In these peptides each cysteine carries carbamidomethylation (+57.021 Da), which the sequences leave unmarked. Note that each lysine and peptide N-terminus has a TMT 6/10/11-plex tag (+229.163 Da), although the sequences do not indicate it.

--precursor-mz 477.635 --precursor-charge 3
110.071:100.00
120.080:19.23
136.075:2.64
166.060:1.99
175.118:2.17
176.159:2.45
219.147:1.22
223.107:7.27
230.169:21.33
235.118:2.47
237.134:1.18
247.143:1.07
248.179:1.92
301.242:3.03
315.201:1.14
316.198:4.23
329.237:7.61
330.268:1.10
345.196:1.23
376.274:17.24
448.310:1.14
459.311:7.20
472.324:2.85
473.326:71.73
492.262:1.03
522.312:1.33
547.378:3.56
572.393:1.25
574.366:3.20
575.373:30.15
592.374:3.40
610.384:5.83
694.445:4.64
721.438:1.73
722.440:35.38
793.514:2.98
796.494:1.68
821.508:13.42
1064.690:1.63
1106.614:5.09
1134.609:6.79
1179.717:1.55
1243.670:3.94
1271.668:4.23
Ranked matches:
1) VFVFVHPK 99%
Formula: C66[13C]8H113N13[15N]2O13; Monoisotopic mass: 1429.8851 Da; Explained intensity: 83%; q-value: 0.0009
Fragment annotation: 110.071 = imm. H, 120.080 = imm. F, 219.147 = int FV-CO, 230.169 = cleaved tag, 235.118 = int HP, 237.134 = int VH, 247.143 = int FV, 301.242 = a_1, 329.237 = b_1, 376.274 = y_1, 448.310 = a_2, 473.326 = y_2, 547.378 = a_3, 575.373 = b_3, 592.374 = y_3-H2O, 610.384 = y_3, 694.445 = a_4, 722.440 = b_4, 793.514 = a_5, 821.508 = b_5

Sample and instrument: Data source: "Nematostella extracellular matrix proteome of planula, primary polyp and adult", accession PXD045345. The sample originates from Nematostella vectensis. Sample conditions: material: decellularized mesoglea (extracellular matrix). Proteolysis was carried out with trypsin. Spectra were acquired on Q Exactive.